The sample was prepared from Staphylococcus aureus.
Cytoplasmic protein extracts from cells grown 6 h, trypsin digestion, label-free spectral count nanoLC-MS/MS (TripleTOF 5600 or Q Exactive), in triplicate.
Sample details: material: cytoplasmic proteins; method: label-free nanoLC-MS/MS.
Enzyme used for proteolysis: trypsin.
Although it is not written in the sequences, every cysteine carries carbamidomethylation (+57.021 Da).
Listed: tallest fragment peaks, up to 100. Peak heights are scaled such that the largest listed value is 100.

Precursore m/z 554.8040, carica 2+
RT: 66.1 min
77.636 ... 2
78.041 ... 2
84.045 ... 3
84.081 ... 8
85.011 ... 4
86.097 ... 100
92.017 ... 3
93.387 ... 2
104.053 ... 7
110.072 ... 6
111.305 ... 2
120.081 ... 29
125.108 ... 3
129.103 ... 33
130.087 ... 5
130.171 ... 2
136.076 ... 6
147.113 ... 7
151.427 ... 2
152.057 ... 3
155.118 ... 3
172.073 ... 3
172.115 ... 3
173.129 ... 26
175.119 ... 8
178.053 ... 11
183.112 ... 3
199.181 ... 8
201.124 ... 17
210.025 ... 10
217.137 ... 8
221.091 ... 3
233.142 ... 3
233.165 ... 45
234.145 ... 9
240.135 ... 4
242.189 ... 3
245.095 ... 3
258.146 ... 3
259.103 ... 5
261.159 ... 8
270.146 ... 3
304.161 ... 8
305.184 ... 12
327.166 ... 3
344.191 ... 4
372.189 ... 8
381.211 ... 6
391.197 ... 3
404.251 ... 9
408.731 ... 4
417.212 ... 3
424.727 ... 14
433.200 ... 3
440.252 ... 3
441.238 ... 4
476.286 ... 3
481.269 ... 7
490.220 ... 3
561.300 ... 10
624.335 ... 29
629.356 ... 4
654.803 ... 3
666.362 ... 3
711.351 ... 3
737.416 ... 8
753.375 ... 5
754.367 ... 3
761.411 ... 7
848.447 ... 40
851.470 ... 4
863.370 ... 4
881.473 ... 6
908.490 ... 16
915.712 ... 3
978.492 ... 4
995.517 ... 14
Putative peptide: LSGNIGYVASK
Confidence: confident
Next best: nothing close
Mods: none; Theoretical neutral mass: 1107.5924 Da; Explained intensity: 52%; Bonds covered: 9 of 10; Residues the ladder does not order: G6-Y7
Fragment annotation: 147.11 is y(1), 234.15 is y(2), 305.18 is y(3), 404.25 is y(4), 624.34 is y(6), 737.42 is y(7), 851.47 is y(8), 908.49 is y(9), 995.52 is y(10), 201.12 is b(2), 258.15 is b(3), 372.19 is b(4), 129.10 is y(1)-H2O, 130.09 is y(1)-NH3, 304.16 is y(6)-NH3 2+, 978.49 is y(10)-NH3, 183.11 is b(2)-H2O, 240.14 is b(3)-H2O, 173.13 is a(2), 344.19 is a(4), 172.07 is internal-GN, 221.09 is internal-GY, 259.10 is internal-SGN, 391.20 is internal-GYVA, 84.08 is imm K-NH3, 86.10 is imm L/I, 136.08 is imm Y